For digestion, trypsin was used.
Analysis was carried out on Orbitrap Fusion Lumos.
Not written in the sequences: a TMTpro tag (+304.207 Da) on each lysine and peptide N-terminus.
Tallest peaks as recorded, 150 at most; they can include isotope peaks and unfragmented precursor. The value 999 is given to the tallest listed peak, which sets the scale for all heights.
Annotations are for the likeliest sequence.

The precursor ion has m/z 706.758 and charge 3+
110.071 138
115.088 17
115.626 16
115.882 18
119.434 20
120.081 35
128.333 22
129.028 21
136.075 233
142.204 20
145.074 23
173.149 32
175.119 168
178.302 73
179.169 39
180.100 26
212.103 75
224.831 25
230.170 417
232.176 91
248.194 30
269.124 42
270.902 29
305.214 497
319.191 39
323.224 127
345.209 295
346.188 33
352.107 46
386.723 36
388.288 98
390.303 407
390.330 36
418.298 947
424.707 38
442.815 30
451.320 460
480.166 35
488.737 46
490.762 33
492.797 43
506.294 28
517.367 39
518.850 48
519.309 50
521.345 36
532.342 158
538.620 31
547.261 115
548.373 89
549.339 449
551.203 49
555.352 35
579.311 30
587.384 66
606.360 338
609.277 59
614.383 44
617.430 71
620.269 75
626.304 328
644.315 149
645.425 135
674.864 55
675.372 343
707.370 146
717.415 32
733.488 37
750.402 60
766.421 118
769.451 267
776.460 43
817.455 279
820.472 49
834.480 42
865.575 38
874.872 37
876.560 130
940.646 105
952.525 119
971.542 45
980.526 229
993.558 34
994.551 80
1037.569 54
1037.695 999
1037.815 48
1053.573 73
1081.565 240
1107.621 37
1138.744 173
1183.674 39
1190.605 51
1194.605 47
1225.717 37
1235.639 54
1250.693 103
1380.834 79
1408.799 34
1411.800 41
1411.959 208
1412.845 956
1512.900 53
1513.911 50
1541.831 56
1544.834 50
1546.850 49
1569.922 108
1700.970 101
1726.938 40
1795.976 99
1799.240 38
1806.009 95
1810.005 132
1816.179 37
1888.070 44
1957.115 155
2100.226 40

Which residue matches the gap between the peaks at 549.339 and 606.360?
The gap amounts to 57.021; the matching residue is glycine (G) at residue mass 57.021.

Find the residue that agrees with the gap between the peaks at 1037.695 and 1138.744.
For a gap of 101.049, the match is threonine (T), with residue mass 101.048.

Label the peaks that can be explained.
451.320 y1, 940.646 y3, 1037.695 y4, 1138.744 y5, 1512.900 y8, 1569.922 y9, 1700.970 y10, 418.298 b1, 549.339 b2, 606.360 b3, 817.455 b5, 980.526 b6, 1081.565 b7, 1235.639 b9, 834.480 b10++, 776.460 y9-H2O++, 390.303 a1, 521.345 a2, 952.525 a6, 1053.573 a7, 269.124 int(GPN), 587.384 int(PGK), 136.075 imm(Y), 305.214 intact tag, 1513.911 y8 M+1

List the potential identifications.
IMGPNYTPGKK - firm, 99%

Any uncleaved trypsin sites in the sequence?
1, on the C-terminal side of K10.